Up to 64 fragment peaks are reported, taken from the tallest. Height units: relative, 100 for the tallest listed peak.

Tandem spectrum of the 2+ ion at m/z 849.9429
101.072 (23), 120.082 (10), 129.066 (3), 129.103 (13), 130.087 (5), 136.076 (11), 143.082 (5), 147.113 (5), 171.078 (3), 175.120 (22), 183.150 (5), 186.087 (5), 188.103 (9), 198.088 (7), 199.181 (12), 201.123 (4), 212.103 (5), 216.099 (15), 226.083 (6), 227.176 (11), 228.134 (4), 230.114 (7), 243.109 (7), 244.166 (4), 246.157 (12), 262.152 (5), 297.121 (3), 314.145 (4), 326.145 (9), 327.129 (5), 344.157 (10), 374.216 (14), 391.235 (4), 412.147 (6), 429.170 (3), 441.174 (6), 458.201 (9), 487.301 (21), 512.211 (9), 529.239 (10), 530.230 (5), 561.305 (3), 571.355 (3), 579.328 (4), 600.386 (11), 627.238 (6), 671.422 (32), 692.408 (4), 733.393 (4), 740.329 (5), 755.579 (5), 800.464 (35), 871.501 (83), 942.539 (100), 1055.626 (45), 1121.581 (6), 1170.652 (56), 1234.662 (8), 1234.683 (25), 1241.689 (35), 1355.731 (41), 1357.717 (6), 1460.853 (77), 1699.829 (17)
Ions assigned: [(175.120, "y1"), (246.157, "y2"), (374.216, "y3"), (487.301, "y4"), (600.386, "y5"), (671.422, "y6"), (800.464, "y7"), (871.501, "y8"), (942.539, "y9"), (1055.626, "y10"), (1170.652, "y11"), (1241.689, "y12"), (1355.731, "y13"), (216.099, "b2"), (344.157, "b3"), (458.201, "b4"), (529.239, "b5"), (733.393, "y14-18^2+"), (198.088, "b2-18"), (326.145, "b3-18"), (327.129, "b3-17"), (441.174, "b4-17"), (512.211, "b5-17"), (627.238, "b6-17"), (740.329, "b7-17"), (188.103, "a2"), (143.082, "internal-AA"), (186.087, "internal-NA"), (199.181, "internal-LL-28"), (212.103, "internal-TQ-18"), (227.176, "internal-LL"), (230.114, "internal-TQ"), (243.109, "internal-QN"), (314.145, "internal-QNA"), (101.072, "Imm-Q")]
ID: NTQNADLAAEALLQAR [0.99]
Modified residues: none
Molecular formula: C70H119N23O26
Matched intensity: 73%
Organism: Trypanosoma brucei
Order not shown by the fragments: N1-T2

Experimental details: Material from Trypanosoma brucei was analysed. The sample: material: cells; time: bloodstream form. The protein sample was treated with trypsin for digestion. Acquisition instrument: Q Exactive. The software merged each recognised isotope cluster into one peak at charge 1.